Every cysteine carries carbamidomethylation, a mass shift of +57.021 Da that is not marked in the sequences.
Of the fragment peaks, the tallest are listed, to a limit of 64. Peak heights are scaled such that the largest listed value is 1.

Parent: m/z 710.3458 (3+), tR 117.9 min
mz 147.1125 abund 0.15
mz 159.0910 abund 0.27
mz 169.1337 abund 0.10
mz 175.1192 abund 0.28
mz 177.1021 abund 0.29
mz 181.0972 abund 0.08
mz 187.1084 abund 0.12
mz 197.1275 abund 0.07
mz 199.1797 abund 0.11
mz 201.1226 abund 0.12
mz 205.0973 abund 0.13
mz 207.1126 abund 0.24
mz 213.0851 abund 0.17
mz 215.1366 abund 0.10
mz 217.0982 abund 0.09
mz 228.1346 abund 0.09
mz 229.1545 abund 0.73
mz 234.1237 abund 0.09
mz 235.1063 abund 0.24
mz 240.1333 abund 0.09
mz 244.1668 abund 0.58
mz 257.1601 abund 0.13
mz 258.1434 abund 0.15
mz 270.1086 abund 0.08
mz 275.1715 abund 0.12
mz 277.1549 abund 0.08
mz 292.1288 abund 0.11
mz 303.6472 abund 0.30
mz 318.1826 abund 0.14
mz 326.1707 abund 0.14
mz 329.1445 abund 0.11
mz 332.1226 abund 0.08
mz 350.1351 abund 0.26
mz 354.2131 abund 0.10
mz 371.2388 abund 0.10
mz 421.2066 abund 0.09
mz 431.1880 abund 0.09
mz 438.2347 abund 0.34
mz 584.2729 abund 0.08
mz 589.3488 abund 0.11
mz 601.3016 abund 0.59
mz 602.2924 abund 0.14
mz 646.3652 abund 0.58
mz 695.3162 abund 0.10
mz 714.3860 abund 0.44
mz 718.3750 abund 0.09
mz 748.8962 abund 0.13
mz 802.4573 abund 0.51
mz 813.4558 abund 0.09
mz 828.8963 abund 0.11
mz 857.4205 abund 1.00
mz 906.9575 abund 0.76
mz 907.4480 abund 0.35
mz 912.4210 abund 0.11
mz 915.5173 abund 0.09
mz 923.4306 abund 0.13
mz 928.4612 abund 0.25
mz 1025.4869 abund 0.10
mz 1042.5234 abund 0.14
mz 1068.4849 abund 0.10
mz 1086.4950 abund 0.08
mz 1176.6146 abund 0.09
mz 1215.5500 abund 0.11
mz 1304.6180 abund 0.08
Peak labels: 147.1125 y1 +K, 275.1715 y2 +Q, 438.2347 y3 +Y, 601.3016 y4 +Y, 714.3860 y5 +I, 813.4558 y6 +V, 928.4612 y7 +D, 1042.5234 y8 +N, 257.1601 y2-H2O, 258.1434 y2-NH3, 421.2066 y3-NH3, 584.2729 y4-NH3, 1025.4869 y8-NH3, 695.3162 b7-H2O, 923.4306 b9-NH3, 270.1086 int(GPD), 326.1707 int(PDL), 329.1445 int(NDV), 159.0910 imm W
Peptide matches:
#1 WGPDLSGINFNDVIYYQK | strong
Elemental formula: C100H141N23O29
Theoretical neutral mass: 2128.0266 Da
Mass error: -5.2 ppm
Cleavages seen: 8 of 17
From protein: FeS assembly protein SufB (SMU_1293c, Q8DTP0)
Precursor neutral mass: 2128.016 Da
Order not shown by the fragments: W1-F10

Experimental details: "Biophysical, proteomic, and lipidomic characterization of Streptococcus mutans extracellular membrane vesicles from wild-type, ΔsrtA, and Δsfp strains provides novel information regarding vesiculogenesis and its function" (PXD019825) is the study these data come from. Sample species: Streptococcus mutans serotype C. enzyme=trypsin. The spectra were recorded on Q Exactive HF.